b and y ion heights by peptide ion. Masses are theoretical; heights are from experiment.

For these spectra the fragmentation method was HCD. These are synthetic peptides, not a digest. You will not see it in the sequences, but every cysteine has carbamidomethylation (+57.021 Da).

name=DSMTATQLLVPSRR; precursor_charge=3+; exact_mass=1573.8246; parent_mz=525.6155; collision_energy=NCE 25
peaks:
    686.890 (464) <y12^2+>
    621.370 (1000) <y11^2+>
    570.846 (459) <y10^2+>
    535.327 (216) <y9^2+>
    484.804 (34) <y8^2+>
    435.154 (41) <b4>
    334.107 (26) <b3>
    203.066 (130) <b2>
    175.119 (62) <y1>

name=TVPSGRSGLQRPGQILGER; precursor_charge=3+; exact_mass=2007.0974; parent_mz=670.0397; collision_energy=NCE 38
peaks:
    917.500 (351) <b18^2+>
    904.498 (390) <y17^2+>
    869.484 (892) <y8>
    852.979 (133) <b17^2+>
    824.468 (61) <b16^2+>
    812.456 (27) <y15^2+>
    772.431 (108) <y7>
    767.926 (72) <b15^2+>
    715.410 (56) <y6>
    711.384 (91) <b14^2+>
    705.894 (320) <y13^2+>
    662.378 (138) <y12^2+>
    647.355 (36) <b13^2+>
    633.867 (38) <y11^2+>
    598.331 (245) <b6>
    587.351 (142) <y5>
    577.325 (62) <y10^2+>
    570.318 (281) <b11^2+>
    513.296 (47) <y9^2+>
    474.267 (148) <y4>
    435.246 (122) <y8^2+>
    361.183 (98) <y3>
    304.162 (35) <y2>
    298.176 (16) <b3>
    201.123 (373) <b2>
    181.095 (31) <y3^2+>
    175.119 (1000) <y1>

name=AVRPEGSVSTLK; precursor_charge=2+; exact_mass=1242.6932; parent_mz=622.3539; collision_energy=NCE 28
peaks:
    1097.595 (840) <b11>
    1073.595 (14) <y10>
    984.511 (1000) <b10>
    917.494 (423) <y9>
    883.463 (340) <b9>
    820.441 (39) <y8>
    796.431 (369) <b8>
    697.363 (223) <b7>
    691.398 (96) <y7>
    610.331 (42) <b6>
    553.309 (122) <b5>
    549.301 (27) <b11^2+>
    547.345 (16) <y5>
    537.301 (50) <y10^2+>
    492.759 (38) <b10^2+>
    459.251 (49) <y9^2+>
    448.277 (205) <y4>
    442.235 (120) <b9^2+>
    398.719 (92) <b8^2+>
    361.245 (169) <y3>
    349.185 (32) <b7^2+>
    327.214 (270) <b3>
    260.197 (439) <y2>
    171.113 (56) <b2>
    147.113 (815) <y1>

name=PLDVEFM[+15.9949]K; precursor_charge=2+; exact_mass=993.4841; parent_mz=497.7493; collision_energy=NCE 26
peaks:
    897.439 (480) <y7>
    848.386 (18) <b7>
    784.355 (1000) <y6>
    701.350 (65) <b6>
    669.328 (182) <y5>
    570.259 (139) <y4>
    554.282 (75) <b5>
    449.223 (17) <y7^2+>
    441.217 (135) <y3>
    425.239 (53) <b4>
    326.171 (220) <b3>
    294.148 (77) <y2>
    211.144 (364) <b2>
    147.113 (61) <y1>

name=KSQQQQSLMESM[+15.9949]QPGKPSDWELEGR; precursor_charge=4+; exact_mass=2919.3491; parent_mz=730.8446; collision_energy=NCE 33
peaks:
    1550.694 (23) <b13>
    1370.670 (378) <y12>
    1275.600 (38) <b11>
    1273.617 (96) <y11>
    1216.596 (30) <y10>
    1188.568 (58) <b10>
    1088.501 (1000) <y9>
    1059.525 (93) <b9>
    1053.485 (24) <y18^2+>
    996.943 (146) <y17^2+>
    991.448 (90) <y8>
    931.425 (132) <y24^3+>
    931.423 (132) <y16^2+>
    928.485 (296) <b8>
    916.935 (34) <b16^2+>
    904.416 (70) <y7>
    902.415 (23) <y23^3+>
    866.902 (148) <y15^2+>
    823.386 (54) <y14^2+>
    815.401 (280) <b7>
    789.389 (363) <y6>
    774.356 (26) <y20^3+>
    728.369 (126) <b6>
    711.330 (53) <b19^3+>
    685.839 (470) <y12^2+>
    637.312 (34) <y11^2+>
    608.801 (53) <y10^2+>
    603.310 (151) <y5>
    600.310 (147) <b5>
    544.754 (100) <y9^2+>
    496.228 (21) <y8^2+>
    474.267 (250) <y4>
    472.251 (104) <b4>
    464.746 (36) <b8^2+>
    408.204 (151) <b7^2+>
    364.688 (43) <b6^2+>
    361.183 (134) <y3>
    344.193 (49) <b3>
    300.659 (72) <b5^2+>
    232.140 (222) <y2>
    216.134 (52) <b2>
    175.119 (116) <y1>

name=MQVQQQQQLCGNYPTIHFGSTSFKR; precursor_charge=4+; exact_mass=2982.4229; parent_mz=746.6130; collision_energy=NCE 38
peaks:
    1654.834 (28) <y14>
    1540.791 (31) <y13>
    1377.727 (456) <y12>
    1280.675 (119) <y11>
    1179.627 (129) <y10>
    1066.543 (697) <y9>
    1057.018 (25) <y18^2+>
    999.468 (42) <b8>
    992.989 (28) <y17^2+>
    936.446 (57) <y16^2+>
    929.484 (715) <y8>
    871.409 (60) <b7>
    856.431 (82) <y15^2+>
    782.416 (682) <y7>
    770.899 (82) <y13^2+>
    743.350 (138) <b6>
    725.394 (122) <y6>
    689.367 (330) <y12^2+>
    640.841 (38) <y11^2+>
    638.362 (68) <y5>
    615.292 (169) <b5>
    590.317 (38) <y10^2+>
    537.314 (75) <y4>
    533.775 (301) <y9^2+>
    487.233 (269) <b4>
    450.282 (39) <y3>
    359.175 (394) <b3>
    356.186 (137) <y9^3+>
    303.214 (53) <y2>
    260.106 (1000) <b2>
    175.119 (432) <y1>

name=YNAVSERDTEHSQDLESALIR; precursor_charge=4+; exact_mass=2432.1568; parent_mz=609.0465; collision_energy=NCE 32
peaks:
    1131.600 (210) <y10>
    1044.568 (161) <y9>
    1043.014 (39) <y18^2+>
    993.480 (187) <y17^2+>
    937.911 (27) <b16^2+>
    916.510 (316) <y8>
    873.390 (91) <b15^2+>
    820.395 (32) <b7>
    816.848 (272) <b14^2+>
    807.392 (39) <y14^2+>
    759.334 (92) <b13^2+>
    757.372 (747) <y20^3+>
    749.878 (66) <y13^2+>
    719.357 (1000) <y19^3+>
    699.355 (68) <y12^2+>
    695.678 (307) <y18^3+>
    695.305 (59) <b12^2+>
    688.399 (504) <y6>
    678.300 (301) <b18^3+>
    662.656 (304) <y17^3+>
    651.789 (35) <b11^2+>
    634.833 (149) <y11^2+>
    590.631 (27) <y15^3+>
    559.356 (806) <y5>
    472.324 (213) <y4>
    401.287 (295) <y3>
    349.151 (108) <b3>
    288.203 (151) <y2>
    278.114 (615) <b2>
    175.119 (212) <y1>

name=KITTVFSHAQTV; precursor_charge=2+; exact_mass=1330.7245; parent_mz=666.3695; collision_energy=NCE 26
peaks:
    1203.637 (276) <y11>
    1113.605 (161) <b10>
    1090.553 (1000) <y10>
    989.505 (239) <y9>
    985.547 (317) <b9>
    914.509 (152) <b8>
    888.457 (150) <y8>
    789.389 (409) <y7>
    777.451 (75) <b7>
    690.419 (103) <b6>
    642.321 (208) <y6>
    607.830 (788) <b11^2+>
    557.306 (870) <b10^2+>
    555.289 (115) <y5>
    543.350 (182) <b5>
    493.277 (145) <b9^2+>
    457.758 (56) <b8^2+>
    444.282 (46) <b4>
    418.230 (43) <y4>
    347.193 (107) <y3>
    343.234 (116) <b3>
    242.186 (220) <b2>
    219.134 (193) <y2>
    118.086 (28) <y1>

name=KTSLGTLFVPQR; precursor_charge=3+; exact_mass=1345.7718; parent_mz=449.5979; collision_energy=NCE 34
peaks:
    947.556 (3) <b9>
    848.488 (60) <b8>
    759.451 (13) <y6>
    701.419 (109) <b7>
    646.367 (186) <y5>
    588.335 (89) <b6>
    559.322 (2) <y10^2+>
    499.299 (181) <y4>
    487.287 (26) <b5>
    430.266 (15) <b4>
    424.747 (1) <b8^2+>
    400.230 (1000) <y3>
    351.213 (4) <b7^2+>
    317.182 (8) <b3>
    303.178 (63) <y2>
    294.671 (4) <b6^2+>
    250.153 (22) <y4^2+>
    230.150 (10) <b2>
    200.619 (227) <y3^2+>
    175.119 (240) <y1>
    159.095 (7) <b3^2+>

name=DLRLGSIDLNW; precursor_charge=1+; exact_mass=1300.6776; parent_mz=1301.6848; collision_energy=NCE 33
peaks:
    1186.658 (687) <y10>
    1097.595 (74) <b10>
    1073.574 (32) <y9>
    983.552 (54) <b9>
    917.473 (11) <y8>
    870.468 (1000) <b8>
    804.389 (7) <y7>
    755.441 (192) <b7>
    642.357 (30) <b6>
    555.325 (15) <b5>
    547.251 (7) <y4>
    498.303 (28) <b4>
    432.224 (6) <y3>
    385.219 (102) <b3>
    319.140 (24) <y2>
    229.118 (39) <b2>
    205.097 (4) <y1>

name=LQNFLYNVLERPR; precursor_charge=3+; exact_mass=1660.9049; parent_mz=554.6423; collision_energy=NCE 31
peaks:
    1159.658 (4) <y9>
    1046.574 (11) <y8>
    883.511 (10) <y7>
    774.918 (152) <y12^2+>
    769.468 (6) <y6>
    710.888 (1000) <y11^2+>
    670.399 (13) <y5>
    653.867 (201) <y10^2+>
    616.345 (1) <b5>
    580.333 (185) <y9^2+>
    557.315 (7) <y4>
    523.791 (169) <y8^2+>
    503.261 (8) <b4>
    442.259 (33) <y7^2+>
    428.273 (33) <y3>
    385.238 (6) <y6^2+>
    356.193 (27) <b3>
    335.703 (6) <y5^2+>
    279.161 (1) <y4^2+>
    272.172 (27) <y2>
    242.150 (146) <b2>
    214.640 (4) <y3^2+>
    175.119 (11) <y1>

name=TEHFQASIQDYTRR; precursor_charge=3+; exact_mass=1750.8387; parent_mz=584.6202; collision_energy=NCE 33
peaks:
    789.371 (96) <b13^2+>
    761.381 (335) <y12^2+>
    710.358 (75) <y5>
    692.852 (1000) <y11^2+>
    619.318 (548) <y10^2+>
    555.289 (315) <y9^2+>
    519.770 (80) <y8^2+>
    368.156 (253) <b3>
    298.169 (221) <y4^2+>
    231.098 (97) <b2>
    175.119 (296) <y1>

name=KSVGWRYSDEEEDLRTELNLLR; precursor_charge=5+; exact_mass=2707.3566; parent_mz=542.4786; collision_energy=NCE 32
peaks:
    1097.524 (33) <b18^2+>
    1040.982 (61) <b17^2+>
    858.504 (27) <y7>
    791.344 (145) <b13^2+>
    770.033 (180) <b19^3+>
    750.904 (129) <y12^2+>
    733.831 (66) <b12^2+>
    732.019 (197) <b18^3+>
    694.324 (580) <b17^3+>
    686.383 (623) <y11^2+>
    669.310 (487) <b11^2+>
    651.310 (81) <b16^3+>
    628.414 (65) <y5>
    621.862 (865) <y10^2+>
    617.627 (21) <b15^3+>
    604.788 (1000) <b10^2+>
    564.348 (784) <y9^2+>
    558.303 (23) <b5>
    540.267 (992) <b9^2+>
    515.330 (685) <y4>
    507.806 (107) <y8^2+>
    482.754 (124) <b8^2+>
    439.238 (63) <b7^2+>
    401.287 (765) <y3>
    372.224 (29) <b4>
    357.706 (95) <b6^2+>
    315.203 (59) <b3>
    288.203 (955) <y2>
    258.169 (37) <y4^2+>
    216.134 (86) <b2>
    201.147 (79) <y3^2+>
    175.119 (560) <y1>
    144.605 (9) <y2^2+>

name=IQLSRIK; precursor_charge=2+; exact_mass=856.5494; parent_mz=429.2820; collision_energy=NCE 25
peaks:
    744.473 (241) <y6>
    711.451 (27) <b6>
    616.414 (1000) <y5>
    503.330 (175) <y4>
    416.298 (15) <y3>
    372.740 (226) <y6^2+>
    356.229 (5) <b6^2+>
    355.234 (27) <b3>
    308.711 (6) <y5^2+>
    299.687 (13) <b5^2+>
    260.197 (10) <y2>
    242.150 (322) <b2>
    147.113 (25) <y1>